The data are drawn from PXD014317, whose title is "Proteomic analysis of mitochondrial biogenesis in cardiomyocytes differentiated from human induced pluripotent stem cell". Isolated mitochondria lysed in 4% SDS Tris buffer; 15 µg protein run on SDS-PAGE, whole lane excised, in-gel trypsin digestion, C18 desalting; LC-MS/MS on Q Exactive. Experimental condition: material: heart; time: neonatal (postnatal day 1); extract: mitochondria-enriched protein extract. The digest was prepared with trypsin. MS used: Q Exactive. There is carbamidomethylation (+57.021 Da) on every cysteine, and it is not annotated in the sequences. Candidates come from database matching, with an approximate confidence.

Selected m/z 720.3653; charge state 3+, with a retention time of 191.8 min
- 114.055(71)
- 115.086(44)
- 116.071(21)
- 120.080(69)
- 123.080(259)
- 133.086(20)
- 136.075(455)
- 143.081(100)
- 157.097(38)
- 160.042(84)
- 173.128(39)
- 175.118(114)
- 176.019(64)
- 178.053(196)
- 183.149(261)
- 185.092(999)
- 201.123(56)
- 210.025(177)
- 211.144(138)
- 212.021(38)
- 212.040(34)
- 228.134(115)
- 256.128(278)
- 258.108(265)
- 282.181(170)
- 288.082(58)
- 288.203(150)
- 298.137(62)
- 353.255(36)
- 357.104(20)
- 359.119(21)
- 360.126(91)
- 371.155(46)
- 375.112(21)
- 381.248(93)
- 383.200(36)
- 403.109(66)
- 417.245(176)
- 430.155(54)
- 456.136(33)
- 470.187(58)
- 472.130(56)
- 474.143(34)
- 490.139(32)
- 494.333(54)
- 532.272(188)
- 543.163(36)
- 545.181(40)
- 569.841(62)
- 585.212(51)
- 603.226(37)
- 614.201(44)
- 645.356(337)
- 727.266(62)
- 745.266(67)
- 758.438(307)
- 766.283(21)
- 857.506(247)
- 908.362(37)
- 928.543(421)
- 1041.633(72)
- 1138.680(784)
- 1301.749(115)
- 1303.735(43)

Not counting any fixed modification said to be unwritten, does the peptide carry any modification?
Modified: yes (acetylation on the N-terminus).

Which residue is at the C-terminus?
It is arginine (R).

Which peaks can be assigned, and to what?
y1+ +R = 175.118 | y2+ +L = 288.203 | y3+ +E = 417.245 | y4+ +D = 532.272 | y5+ +I = 645.356 | y6+ +L = 758.438 | y7+ +V = 857.506 | y8+ +A = 928.543 | y9+ +I = 1041.633 | y10+ +P = 1138.680 | y10++ = 569.841 | y11+ +Y = 1301.749 | b1+ +[+42.0106]-A = 114.055 | b2+ +A = 185.092 | b3+ +A = 256.128 | b4+ +D = 371.155 | b8+ = 745.266 | a2+ = 157.097 | a3+ = 228.134 | int(AA-CO) = 115.086 | int(AA) = 143.081 | int(SL-CO) = 173.128 | int(PI-CO) = 183.149 | int(SL) = 201.123 | int(PI) = 211.144 | int(AAD) = 258.108 | int(PIA) = 282.181 | int(DGD) = 288.082 | int(ADGD) = 359.119 | int(GDDS) = 375.112 | int(PIAV) = 381.248 | int(DGDD) = 403.109 | int(PIAVL) = 494.333 | immonium Y = 136.075

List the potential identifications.
[+42.0106]-AAADGDDSLYPIAVLIDELR
Confidence: secure, 99%

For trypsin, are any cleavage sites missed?
Zero.

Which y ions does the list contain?
y1, y2, y3, y4, y5, y6, y7, y8, y9, y10 and y11.